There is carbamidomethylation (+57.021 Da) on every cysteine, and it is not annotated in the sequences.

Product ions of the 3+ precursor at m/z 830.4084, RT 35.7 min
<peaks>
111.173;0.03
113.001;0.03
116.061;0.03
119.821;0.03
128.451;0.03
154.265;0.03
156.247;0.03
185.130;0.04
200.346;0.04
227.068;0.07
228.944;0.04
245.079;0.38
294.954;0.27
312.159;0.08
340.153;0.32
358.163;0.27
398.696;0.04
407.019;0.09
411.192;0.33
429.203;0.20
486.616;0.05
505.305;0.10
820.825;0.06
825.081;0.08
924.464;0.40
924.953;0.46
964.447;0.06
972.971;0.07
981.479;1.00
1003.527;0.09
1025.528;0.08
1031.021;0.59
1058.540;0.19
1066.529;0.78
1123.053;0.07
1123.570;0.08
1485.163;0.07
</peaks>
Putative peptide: EDIAVNGEVEGKEEVEQETKEK - probable, 90%
Molecular formula: C103H169N27O44; Precursor error: +8.7 ppm; Explained intensity: 70%; Protein's organism: Homo sapiens
Matched peaks: {"internal IA": 185.130, "b2-H2O": 227.068, "b2": 245.079, "b3-H2O": 340.153, "b3": 358.163, "b4-H2O": 411.192, "b4": 429.203, "y4": 505.305, "y16 2+": 924.464, "y17-NH3 2+": 972.971, "y17 2+": 981.479, "y18 2+": 1031.021, "y19 2+": 1066.529, "y20 2+": 1123.053}

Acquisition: Sampled organism(s): Homo sapiens. The digesting enzyme was trypsin. The technique used to fragment the peptides was HCD.